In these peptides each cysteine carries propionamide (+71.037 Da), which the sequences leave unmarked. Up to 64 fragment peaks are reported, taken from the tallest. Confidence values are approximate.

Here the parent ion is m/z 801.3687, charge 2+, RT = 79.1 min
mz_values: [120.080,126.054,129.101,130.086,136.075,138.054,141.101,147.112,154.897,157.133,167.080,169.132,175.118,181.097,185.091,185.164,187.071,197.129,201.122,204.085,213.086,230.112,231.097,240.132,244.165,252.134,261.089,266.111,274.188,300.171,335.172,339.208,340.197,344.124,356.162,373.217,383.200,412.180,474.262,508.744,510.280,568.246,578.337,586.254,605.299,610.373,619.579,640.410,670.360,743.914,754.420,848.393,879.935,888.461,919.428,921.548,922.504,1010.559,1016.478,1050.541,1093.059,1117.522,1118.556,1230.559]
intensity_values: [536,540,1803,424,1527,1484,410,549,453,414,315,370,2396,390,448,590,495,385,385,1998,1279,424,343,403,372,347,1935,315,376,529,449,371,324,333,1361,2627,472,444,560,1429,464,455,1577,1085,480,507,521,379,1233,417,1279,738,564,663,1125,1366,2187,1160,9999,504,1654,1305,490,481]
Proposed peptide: [Gln->pyro-Glu]-QLMETPANEMTPTR (near certain, 99%)
PTMs: cyclisation to pyroglutamate on the N-terminus
Monoisotopic mass: 1600.7225 Da
Precursor mass error: +0.2 ppm
Source protein: Cytosol aminopeptidase (LAP3, P28838)
Residues: 201-214
Order taken from the database: Q1-M3, N8-E9, P12-T13
Fragment matches: 175.118 -> y1+, 197.129 -> a2+, 356.162 -> b3+, 373.217 -> y3+, 412.180 -> int. PANE, 474.262 -> y4+, 508.744 -> y9++, 568.246 -> b5-H2O+, 586.254 -> b5+, 605.299 -> y5+, 848.393 -> y7+, 919.428 -> y8+, 1016.478 -> y9+, 1117.522 -> y10+

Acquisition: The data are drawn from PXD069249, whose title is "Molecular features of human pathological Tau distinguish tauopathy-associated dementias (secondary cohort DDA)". Species of origin: Homo sapiens. Conditions of this sample: material: brain tissue, Brodmann area 39; extract: sarkosyl-insoluble fraction; clinical group: corticobasal degeneration. Proteins were digested with trypsin. Recorded with HCD fragmentation (instrument: Q Exactive HF).